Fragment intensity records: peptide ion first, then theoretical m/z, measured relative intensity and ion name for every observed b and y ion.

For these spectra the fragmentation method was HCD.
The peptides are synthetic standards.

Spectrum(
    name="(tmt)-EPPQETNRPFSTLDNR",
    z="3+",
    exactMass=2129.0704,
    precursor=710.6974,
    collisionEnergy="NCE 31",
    Mz=[175.119, 289.162, 359.213, 456.266, 475.241, 591.309, 660.836, 681.377, 705.353, 713.370, 807.410, 810.419, 837.913, 863.952, 886.440, 921.465, 949.474, 978.487],
    y=[5, 72, 25, 3, 2, 16, 8, 3, 14, 2, 3, 5, 2, 3, 36, 100, 11, 6],
    ann=["y1", "y2", "b1", "b2", "y8++", "b8++", "y11++", "b4", "y6", "b10++", "b12++", "b5", "y14++", "b13++", "y15++", "b14++", "y8", "b15++"]
)

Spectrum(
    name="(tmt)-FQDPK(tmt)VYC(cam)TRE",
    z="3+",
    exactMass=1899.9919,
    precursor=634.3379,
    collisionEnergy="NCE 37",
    Mz=[304.162, 377.239, 405.209, 505.297, 537.821, 565.240, 587.355, 592.818, 620.324, 641.345, 668.887, 698.858, 728.303, 748.902, 762.888, 799.426, 827.372],
    y=[1, 9, 2, 8, 13, 2, 9, 1, 72, 100, 5, 1, 3, 2, 2, 2, 2],
    ann=["y2", "b1", "y3", "b2", "b5++", "y4", "b6++", "y7++", "b3", "y8++", "b7++", "y9++", "y5", "b8++", "y10++", "b9++", "y6"]
)

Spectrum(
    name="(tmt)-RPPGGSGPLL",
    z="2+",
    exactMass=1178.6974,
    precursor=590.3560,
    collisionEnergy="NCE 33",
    Mz=[132.102, 245.186, 342.239, 347.714, 386.271, 391.230, 399.260, 419.740, 468.267, 524.809, 637.398, 694.420, 697.388, 781.452, 794.441, 838.473, 1048.610],
    y=[4, 2, 11, 2, 28, 5, 3, 21, 52, 100, 1, 2, 2, 2, 15, 11, 3],
    ann=["y1", "y2", "y3", "b5++", "b1", "b6++", "y4", "b7++", "b8++", "b9++", "b4", "b5", "y8", "b6", "y9", "b7", "b9"]
)

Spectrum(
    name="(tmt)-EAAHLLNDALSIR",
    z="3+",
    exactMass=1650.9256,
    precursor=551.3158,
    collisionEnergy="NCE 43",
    Mz=[175.119, 288.203, 319.677, 359.213, 375.235, 376.219, 430.250, 488.319, 501.287, 547.296, 559.356, 638.346, 639.356, 674.383, 788.426, 901.510, 1014.594],
    y=[14, 2, 40, 9, 4, 4, 31, 4, 100, 3, 21, 18, 6, 5, 10, 9, 2],
    ann=["y1", "y2", "b4++", "b1", "y3", "b5++", "b2", "y4", "b3", "b8++", "y5", "b4", "b10++", "y6", "y7", "y8", "y9"]
)

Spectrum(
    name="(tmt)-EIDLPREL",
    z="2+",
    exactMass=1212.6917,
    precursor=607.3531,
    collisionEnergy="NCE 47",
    Mz=[132.102, 359.213, 417.246, 472.297, 477.285, 514.298, 587.324, 627.382, 700.408, 742.409, 797.461, 855.493],
    y=[4, 33, 4, 13, 2, 38, 100, 32, 13, 4, 1, 3],
    ann=["y1", "b1", "y3", "b2", "b6++", "y4", "b3", "y5", "b4", "y6", "b5", "y7"]
)

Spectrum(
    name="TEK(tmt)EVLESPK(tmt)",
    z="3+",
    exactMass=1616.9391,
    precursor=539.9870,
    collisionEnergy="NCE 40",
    Mz=[231.098, 237.168, 280.684, 294.681, 345.205, 359.203, 376.276, 451.281, 473.328, 560.361, 588.355, 621.843, 689.403, 694.432, 717.398, 802.487, 816.466, 901.556, 929.551, 1058.593],
    y=[13, 21, 3, 14, 5, 7, 49, 1, 100, 35, 24, 1, 36, 1, 37, 21, 11, 3, 2, 2],
    ann=["b2", "y2++", "y3++", "b3++", "y4++", "b4++", "y1", "y6++", "y2", "y3", "b3", "b9++", "y4", "y8++", "b4", "y5", "b5", "y6", "b6", "b7"]
)

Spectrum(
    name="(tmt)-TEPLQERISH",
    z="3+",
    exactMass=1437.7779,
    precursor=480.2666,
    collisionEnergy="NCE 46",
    Mz=[156.077, 243.109, 331.218, 356.193, 460.260, 512.294, 542.303, 557.313, 641.337, 670.397, 769.395, 798.456, 882.479, 927.498, 979.532],
    y=[39, 11, 33, 1, 100, 3, 3, 11, 5, 7, 6, 2, 3, 2, 2],
    ann=["y1", "y2", "b1", "y3", "b2", "y4", "b7++", "b3", "y5", "b4", "y6", "b5", "y7", "b6", "y8"]
)

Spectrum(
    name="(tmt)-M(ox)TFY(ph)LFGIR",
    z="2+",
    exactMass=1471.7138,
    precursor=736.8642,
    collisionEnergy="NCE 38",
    Mz=[175.119, 288.203, 345.224, 377.206, 478.253, 492.293, 605.377, 625.322, 848.407, 868.351, 981.435, 995.475, 1096.523, 1298.609],
    y=[100, 15, 30, 11, 2, 13, 7, 8, 6, 8, 6, 33, 21, 3],
    ann=["y1", "y2", "y3", "b1", "b2", "y4", "y5", "b3", "y6", "b4", "b5", "y7", "y8", "b8"]
)

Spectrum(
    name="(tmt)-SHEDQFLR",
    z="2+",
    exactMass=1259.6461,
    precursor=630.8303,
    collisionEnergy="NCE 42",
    Mz=[175.119, 288.203, 317.202, 349.669, 413.698, 435.271, 454.261, 487.232, 563.330, 583.304, 678.357, 698.331, 807.400, 826.389, 944.458, 973.458],
    y=[89, 12, 32, 57, 56, 10, 37, 8, 100, 18, 24, 96, 15, 35, 15, 10],
    ann=["y1", "y2", "b1", "b4++", "b5++", "y3", "b2", "b6++", "y4", "b3", "y5", "b4", "y6", "b5", "y7", "b6"]
)

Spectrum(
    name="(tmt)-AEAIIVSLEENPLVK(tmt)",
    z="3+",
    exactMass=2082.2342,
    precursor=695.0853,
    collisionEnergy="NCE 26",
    Mz=[343.244, 376.276, 400.266, 464.787, 475.344, 501.287, 585.850, 588.428, 614.371, 685.481, 727.455, 799.524, 826.524, 913.556, 928.567, 1026.640, 1057.609, 1155.682, 1257.725, 1284.725, 1398.768],
    y=[44, 42, 10, 1, 31, 2, 1, 14, 20, 100, 33, 25, 43, 21, 13, 6, 8, 9, 2, 9, 11],
    ann=["y4++", "y1", "y5++", "y6++", "y2", "b3", "y8++", "y3", "b4", "y4", "b5", "y5", "b6", "b7", "y6", "b8", "y7", "b9", "y9", "b10", "b11"]
)

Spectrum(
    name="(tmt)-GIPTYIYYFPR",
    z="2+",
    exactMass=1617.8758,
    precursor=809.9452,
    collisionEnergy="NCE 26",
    Mz=[175.119, 272.172, 287.192, 400.276, 419.240, 582.303, 598.376, 745.367, 761.440, 858.451, 874.524, 1021.514, 1037.587, 1122.562, 1200.650, 1219.615, 1347.719],
    y=[5, 7, 17, 100, 3, 4, 3, 6, 6, 3, 10, 3, 10, 3, 10, 85, 11],
    ann=["y1", "y2", "b1", "b2", "y3", "y4", "b4", "y5", "b5", "y6", "b6", "y7", "b7", "y8", "b8", "y9", "b9"]
)

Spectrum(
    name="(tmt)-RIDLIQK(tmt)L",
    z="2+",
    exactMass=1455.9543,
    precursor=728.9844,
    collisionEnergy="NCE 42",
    Mz=[386.271, 489.360, 499.355, 614.382, 617.418, 663.437, 727.466, 730.502, 840.550, 843.586, 958.613, 968.609, 1071.698],
    y=[53, 25, 7, 100, 30, 9, 9, 16, 12, 30, 14, 8, 10],
    ann=["b1", "y2", "b2", "b3", "y3", "b7++", "b4", "y4", "b5", "y5", "y6", "b6", "y7"]
)

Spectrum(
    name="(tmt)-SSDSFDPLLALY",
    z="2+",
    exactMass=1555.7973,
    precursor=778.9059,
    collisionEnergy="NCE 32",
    Mz=[182.081, 295.165, 519.261, 606.293, 753.362, 868.389, 965.441, 1078.525, 1191.609, 1262.647],
    y=[7, 8, 4, 5, 9, 100, 8, 63, 12, 12],
    ann=["y1", "y2", "b3", "b4", "b5", "b6", "b7", "b8", "b9", "b10"]
)